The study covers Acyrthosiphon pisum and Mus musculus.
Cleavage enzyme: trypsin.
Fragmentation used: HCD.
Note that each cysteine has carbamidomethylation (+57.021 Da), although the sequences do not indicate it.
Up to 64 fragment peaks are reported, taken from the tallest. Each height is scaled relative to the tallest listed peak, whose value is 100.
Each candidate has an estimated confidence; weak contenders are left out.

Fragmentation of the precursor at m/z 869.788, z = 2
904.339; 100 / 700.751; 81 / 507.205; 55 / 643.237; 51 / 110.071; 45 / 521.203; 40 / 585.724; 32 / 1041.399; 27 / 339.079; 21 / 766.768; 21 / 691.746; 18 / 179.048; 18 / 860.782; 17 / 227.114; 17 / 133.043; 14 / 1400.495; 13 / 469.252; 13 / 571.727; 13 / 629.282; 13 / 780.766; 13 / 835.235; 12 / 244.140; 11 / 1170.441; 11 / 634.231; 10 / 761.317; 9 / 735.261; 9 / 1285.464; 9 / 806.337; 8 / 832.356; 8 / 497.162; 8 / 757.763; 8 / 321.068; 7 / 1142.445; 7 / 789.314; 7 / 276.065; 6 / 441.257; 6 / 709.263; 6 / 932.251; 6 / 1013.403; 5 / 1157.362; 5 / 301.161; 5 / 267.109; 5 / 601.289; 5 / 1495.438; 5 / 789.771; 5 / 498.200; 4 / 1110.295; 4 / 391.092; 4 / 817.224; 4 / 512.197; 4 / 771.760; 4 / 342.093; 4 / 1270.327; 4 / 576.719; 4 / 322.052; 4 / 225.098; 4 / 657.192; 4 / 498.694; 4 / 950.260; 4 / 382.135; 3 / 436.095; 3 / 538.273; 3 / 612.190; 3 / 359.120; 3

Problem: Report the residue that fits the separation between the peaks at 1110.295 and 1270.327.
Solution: Measured gap 160.032 versus residue mass 160.031: a match to cysteine (C) with carbamidomethylation.

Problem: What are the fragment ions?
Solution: 904.339 [b8], 700.751 [b12++], 643.237 [b11++], 110.071 [immonium H], 521.203 [b9++], 585.724 [b10++], 1041.399 [b9], 339.079 [y2], 691.746 [b12-H2O++], 179.048 [y1], 860.782 [p-H2O++], 227.114 [b2-NH3], 133.043 [immonium C(cam)], 1400.495 [b12], 469.252 [b5], 629.282 [b6], 780.766 [b13++], 835.235 [y6], 244.140 [b2], 1170.441 [b10], 634.231 [b11-H2O++], 761.317 [a7], 1285.464 [b11], 497.162 [int. DHED], 321.068 [y2-H2O], 1142.445 [a10], 789.314 [b7], 276.065 [int. CD], 441.257 [a5], 932.251 [y7-H2O], 1013.403 [a9], 301.161 [b3], 267.109 [int. HE], 601.289 [a6], 1495.438 [y12], 1110.295 [y8], 391.092 [int. DDC], 817.224 [y6-H2O], 512.197 [b9-H2O++], 771.760 [b13-H2O++], 1270.327 [y9], 576.719 [b10-H2O++], 950.260 [y7], 382.135 [int. DHE], 436.095 [y3-H2O]

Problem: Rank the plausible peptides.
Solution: SRGPACCDHEDDCC 0.99

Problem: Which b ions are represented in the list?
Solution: b2, b3, b5, b6, b7, b8, b9, b10, b11, b12 and b13.

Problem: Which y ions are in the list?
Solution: y1, y2, y6, y7, y8, y9 and y12.

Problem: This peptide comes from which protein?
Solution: KPRP N-terminal and LCE C-terminal like protein (Kplce, G5E8Z3, Mus musculus), residues 266 to 279.